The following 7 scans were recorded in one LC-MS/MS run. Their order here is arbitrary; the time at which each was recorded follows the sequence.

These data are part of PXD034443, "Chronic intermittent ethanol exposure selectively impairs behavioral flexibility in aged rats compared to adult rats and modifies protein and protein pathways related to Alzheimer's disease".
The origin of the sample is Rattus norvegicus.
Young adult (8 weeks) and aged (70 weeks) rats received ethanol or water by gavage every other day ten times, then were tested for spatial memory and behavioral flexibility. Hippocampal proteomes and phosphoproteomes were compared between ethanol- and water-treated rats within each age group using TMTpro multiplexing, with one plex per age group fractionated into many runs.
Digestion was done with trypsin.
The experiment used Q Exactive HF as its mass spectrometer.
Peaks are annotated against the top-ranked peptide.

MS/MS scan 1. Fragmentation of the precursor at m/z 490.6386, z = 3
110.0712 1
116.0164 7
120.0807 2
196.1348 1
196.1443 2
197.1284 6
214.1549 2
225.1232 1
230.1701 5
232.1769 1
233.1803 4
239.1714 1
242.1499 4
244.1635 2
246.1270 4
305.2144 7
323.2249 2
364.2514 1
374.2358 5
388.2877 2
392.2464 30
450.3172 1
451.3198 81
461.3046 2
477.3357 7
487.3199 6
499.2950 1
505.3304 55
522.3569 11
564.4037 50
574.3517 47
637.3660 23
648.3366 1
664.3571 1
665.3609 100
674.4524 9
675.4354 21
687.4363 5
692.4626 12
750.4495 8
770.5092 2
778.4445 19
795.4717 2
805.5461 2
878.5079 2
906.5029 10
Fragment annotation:
- b3, 665.3609
- y1, 451.3198
- b2, 505.3304
- y2, 564.4037
- b1, 392.2464
- a3, 637.3660
- y3-NH3, 675.4354
- b4, 778.4445
- y3, 692.4626
- b5, 906.5029
- y3-H2O, 674.4524
- a4, 750.4495
- a2, 477.3357
- whole tag, 305.2144
- b2-H2O, 487.3199
- int IQ, 242.1499
- y4, 805.5461
- int IQ-CO, 214.1549
- a5, 878.5079
- a1, 364.2514
Sequence: (tmtpro)-SLC(cam)IQIK(tmtpro)
ID confidence: 0.99
Eluted at 68.1 min

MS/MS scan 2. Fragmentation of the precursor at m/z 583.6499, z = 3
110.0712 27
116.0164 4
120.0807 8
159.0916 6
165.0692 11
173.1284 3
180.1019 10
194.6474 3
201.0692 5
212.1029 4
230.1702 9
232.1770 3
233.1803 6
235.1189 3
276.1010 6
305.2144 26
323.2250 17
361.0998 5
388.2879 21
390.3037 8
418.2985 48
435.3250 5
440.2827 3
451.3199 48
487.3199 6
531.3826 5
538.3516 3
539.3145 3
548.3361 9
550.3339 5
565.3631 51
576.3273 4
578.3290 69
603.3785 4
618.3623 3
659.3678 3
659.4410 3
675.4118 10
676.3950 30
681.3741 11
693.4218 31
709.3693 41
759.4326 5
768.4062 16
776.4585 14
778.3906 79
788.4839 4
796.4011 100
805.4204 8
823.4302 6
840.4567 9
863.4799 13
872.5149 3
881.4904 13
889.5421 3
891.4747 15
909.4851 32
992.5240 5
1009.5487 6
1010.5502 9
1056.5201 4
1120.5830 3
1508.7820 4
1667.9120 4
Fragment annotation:
- b4, 796.4011
- b4-H2O, 778.3906
- b2, 578.3290
- y2, 565.3631
- b1, 418.2985
- y1, 451.3199
- b3, 709.3693
- b5, 909.4851
- y3, 693.4218
- y3-NH3, 676.3950
- whole tag, 305.2144
- a4, 768.4062
- b5-H2O, 891.4747
- y4-CH4SO, 776.4585
- a5, 881.4904
- a3, 681.3741
- y3-H2O, 675.4118
- y2-NH3, 548.3361
- y4, 840.4567
- a1, 390.3037
- int M(ox)Q, 276.1010
- y4-NH3, 823.4302
- b6-CH4SO, 992.5240
- a2, 550.3339
- b6, 1056.5201
- y5-CH4SO, 889.5421
- b7-CH4SO, 1120.5830
Sequence: (tmtpro)-LC(cam)MSLM(ox)QNK(tmtpro)
ID confidence: 0.99
Eluted at 61.2 min

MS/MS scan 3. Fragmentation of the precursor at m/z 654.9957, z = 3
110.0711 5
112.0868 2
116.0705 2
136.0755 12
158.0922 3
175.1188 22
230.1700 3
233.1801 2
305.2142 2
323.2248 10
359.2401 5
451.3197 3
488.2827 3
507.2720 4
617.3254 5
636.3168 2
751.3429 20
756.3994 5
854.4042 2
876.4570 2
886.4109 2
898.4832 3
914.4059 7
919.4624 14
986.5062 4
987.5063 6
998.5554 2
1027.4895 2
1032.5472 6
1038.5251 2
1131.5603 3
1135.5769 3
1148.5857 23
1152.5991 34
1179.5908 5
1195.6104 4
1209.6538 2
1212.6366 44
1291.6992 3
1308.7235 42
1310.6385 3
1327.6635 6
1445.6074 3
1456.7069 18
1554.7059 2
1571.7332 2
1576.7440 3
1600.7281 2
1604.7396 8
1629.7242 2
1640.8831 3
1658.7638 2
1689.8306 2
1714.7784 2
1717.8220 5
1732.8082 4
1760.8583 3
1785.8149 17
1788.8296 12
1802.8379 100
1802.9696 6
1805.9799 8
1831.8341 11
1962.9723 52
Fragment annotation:
- prec, 1962.9723
- y9, 1212.6366
- y1, 175.1188
- b4, 751.3429
- y11, 1456.7069
- y7-NH3, 919.4624
- imm Y, 136.0755
- b10, 1604.7396
- b5, 914.4059
- y8-NH3, 1032.5472
- y10, 1327.6635
- y5, 617.3254
- y6-NH3, 756.3994
- y3, 359.2401
- b11, 1717.8220
- b2, 507.2720
- y9-NH3, 1195.6104
- y1-NH3, 158.0922
- y4, 488.2827
- y10-NH3, 1310.6385
- a10, 1576.7440
- b6, 1027.4895
- imm R-NH3, 112.0868
- whole tag, 305.2142
- b3, 636.3168
- a5, 886.4109
- y12-NH3, 1554.7059
- y12, 1571.7332
- a11, 1689.8306
Sequence: (tmtpro)-SDEDYLYREELAR
ID confidence: 0.99
Eluted at 48.5 min

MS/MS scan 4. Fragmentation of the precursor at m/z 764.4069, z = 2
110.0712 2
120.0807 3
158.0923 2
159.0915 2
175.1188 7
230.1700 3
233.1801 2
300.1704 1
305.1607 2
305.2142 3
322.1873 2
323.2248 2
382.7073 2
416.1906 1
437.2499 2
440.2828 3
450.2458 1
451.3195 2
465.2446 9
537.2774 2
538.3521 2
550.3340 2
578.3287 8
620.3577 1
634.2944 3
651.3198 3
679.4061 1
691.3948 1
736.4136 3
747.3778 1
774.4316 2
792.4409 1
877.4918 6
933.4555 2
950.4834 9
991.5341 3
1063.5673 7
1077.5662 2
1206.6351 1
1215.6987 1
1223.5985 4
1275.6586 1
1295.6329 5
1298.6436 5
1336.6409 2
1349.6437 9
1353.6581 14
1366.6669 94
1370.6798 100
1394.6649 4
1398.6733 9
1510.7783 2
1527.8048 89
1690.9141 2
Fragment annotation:
- prec, 1527.8048
- y7, 950.4834
- b1, 465.2446
- b2, 578.3287
- y8, 1063.5673
- y1, 175.1188
- b4, 877.4918
- y5, 651.3198
- whole tag, 305.2142
- a3, 736.4136
- b5, 991.5341
- imm F, 120.0807
- y5-NH3, 634.2944
- y2-NH3, 305.1607
- a2, 550.3340
- y4, 537.2774
- y1-NH3, 158.0923
- imm W, 159.0915
- a1, 437.2499
- y7-NH3, 933.4555
- y6^2+, 382.7073
- y2, 322.1873
- y6-NH3, 747.3778
- b7, 1206.6351
- y3, 450.2458
Sequence: (tmtpro)-C(cam)IWLNSQFR
ID confidence: 0.99
Eluted at 71.4 min

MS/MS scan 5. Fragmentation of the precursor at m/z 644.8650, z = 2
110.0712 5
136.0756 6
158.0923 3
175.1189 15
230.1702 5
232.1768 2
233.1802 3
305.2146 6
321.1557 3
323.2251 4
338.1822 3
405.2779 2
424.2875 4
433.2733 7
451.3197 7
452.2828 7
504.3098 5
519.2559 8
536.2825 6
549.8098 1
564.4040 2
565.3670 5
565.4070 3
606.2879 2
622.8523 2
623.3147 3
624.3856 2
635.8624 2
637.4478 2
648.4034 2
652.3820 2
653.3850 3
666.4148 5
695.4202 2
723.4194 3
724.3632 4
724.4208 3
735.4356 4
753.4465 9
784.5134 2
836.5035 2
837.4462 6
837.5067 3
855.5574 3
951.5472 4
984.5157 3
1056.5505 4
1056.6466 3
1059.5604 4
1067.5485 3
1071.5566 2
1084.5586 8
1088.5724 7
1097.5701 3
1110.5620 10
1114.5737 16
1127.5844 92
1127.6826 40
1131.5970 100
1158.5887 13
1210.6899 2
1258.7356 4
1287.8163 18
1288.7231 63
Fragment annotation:
- prec, 1288.7231
- y1, 175.1189
- b4, 753.4465
- y4-NH3, 519.2559
- b1, 452.2828
- y4, 536.2825
- imm Y, 136.0756
- y7, 837.4462
- whole tag, 305.2146
- b3, 666.4148
- b2, 565.3670
- b4-H2O, 735.4356
- b6, 951.5472
- y6, 724.3632
- a1, 424.2875
- y5, 623.3147
- y2-NH3, 321.1557
- y1-NH3, 158.0923
- y2, 338.1822
- y5-NH3, 606.2879
- b3-H2O, 648.4034
- prec-H2O^2+, 635.8624
Sequence: (tmtpro)-FLTSPTYR
ID confidence: 0.99
Eluted at 57.7 min

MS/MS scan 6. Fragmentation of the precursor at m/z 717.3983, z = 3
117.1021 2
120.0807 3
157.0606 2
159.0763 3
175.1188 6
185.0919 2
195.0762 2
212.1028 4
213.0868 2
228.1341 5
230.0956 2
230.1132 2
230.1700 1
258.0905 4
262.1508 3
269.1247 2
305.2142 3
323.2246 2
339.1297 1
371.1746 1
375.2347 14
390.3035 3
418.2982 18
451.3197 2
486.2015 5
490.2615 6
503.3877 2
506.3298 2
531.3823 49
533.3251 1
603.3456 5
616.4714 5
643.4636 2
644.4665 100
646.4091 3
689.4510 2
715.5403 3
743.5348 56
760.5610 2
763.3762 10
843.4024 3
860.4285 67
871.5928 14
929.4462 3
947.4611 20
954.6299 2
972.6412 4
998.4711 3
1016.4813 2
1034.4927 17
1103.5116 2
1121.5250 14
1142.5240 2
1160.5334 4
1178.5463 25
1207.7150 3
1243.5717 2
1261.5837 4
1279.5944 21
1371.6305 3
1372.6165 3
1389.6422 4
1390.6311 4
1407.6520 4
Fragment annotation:
- b3, 644.4665
- y7, 860.4285
- b4, 743.5348
- b2, 531.3823
- y11, 1178.5463
- y12, 1279.5944
- y8, 947.4611
- b1, 418.2982
- y9, 1034.4927
- y3, 375.2347
- y10, 1121.5250
- b5, 871.5928
- y6, 763.3762
- y4, 490.2615
- y1, 175.1188
- int PC(cam)LD, 486.2015
- int VQ, 228.1341
- a3, 616.4714
- y5, 603.3456
- y12-H2O, 1261.5837
- int QT-H2O, 212.1028
- y13-NH3, 1390.6311
- b6, 972.6412
- y11-H2O, 1160.5334
- y13-H2O, 1389.6422
- int PC(cam), 258.0905
- y13, 1407.6520
- y2, 262.1508
- a4, 715.5403
- a1, 390.3035
- y7-NH3, 843.4024
- int TG, 159.0763
- whole tag, 305.2142
- y8-H2O, 929.4462
- b6-H2O, 954.6299
- int SP, 185.0919
- int QT, 230.1132
- a2, 503.3877
- int PC(cam)-CO, 230.0956
- y9-H2O, 1016.4813
- y10-H2O, 1103.5116
- int PC(cam)L, 371.1746
Sequence: (tmtpro)-LLLVQTGSSSPC(cam)LDLSR
ID confidence: 0.99
Eluted at 86.4 min

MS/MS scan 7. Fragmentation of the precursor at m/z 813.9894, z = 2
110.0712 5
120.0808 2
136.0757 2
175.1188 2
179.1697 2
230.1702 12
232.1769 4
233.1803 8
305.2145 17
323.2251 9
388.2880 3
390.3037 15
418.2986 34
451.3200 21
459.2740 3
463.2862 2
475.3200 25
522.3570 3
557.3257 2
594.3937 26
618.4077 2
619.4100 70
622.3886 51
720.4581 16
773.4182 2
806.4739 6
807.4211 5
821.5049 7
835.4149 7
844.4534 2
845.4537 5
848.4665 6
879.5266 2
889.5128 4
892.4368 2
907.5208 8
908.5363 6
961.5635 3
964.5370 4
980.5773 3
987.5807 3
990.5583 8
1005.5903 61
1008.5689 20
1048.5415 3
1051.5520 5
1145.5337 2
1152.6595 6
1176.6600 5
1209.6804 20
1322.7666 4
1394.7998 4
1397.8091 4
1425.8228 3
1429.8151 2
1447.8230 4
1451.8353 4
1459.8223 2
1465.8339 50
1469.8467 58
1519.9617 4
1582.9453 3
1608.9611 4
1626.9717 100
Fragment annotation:
- prec, 1626.9717
- y3, 619.4100
- y7, 1005.5903
- b3, 622.3886
- b1, 418.2986
- a3, 594.3937
- b2, 475.3200
- y1, 451.3200
- y9, 1209.6804
- b7, 1008.5689
- whole tag, 305.2145
- y4, 720.4581
- a1, 390.3037
- b6, 907.5208
- b7-H2O, 990.5583
- y5, 821.5049
- b5, 806.4739
- y6, 908.5363
- y8, 1152.6595
- b9, 1176.6600
- b6-H2O, 889.5128
- y7-H2O, 987.5807
- a7, 980.5773
- y2, 522.3570
- imm F, 120.0808
- a6, 879.5266
Sequence: (tmtpro)-IGFPSTTPAK(tmtpro)
ID confidence: 0.99
Eluted at 64.7 min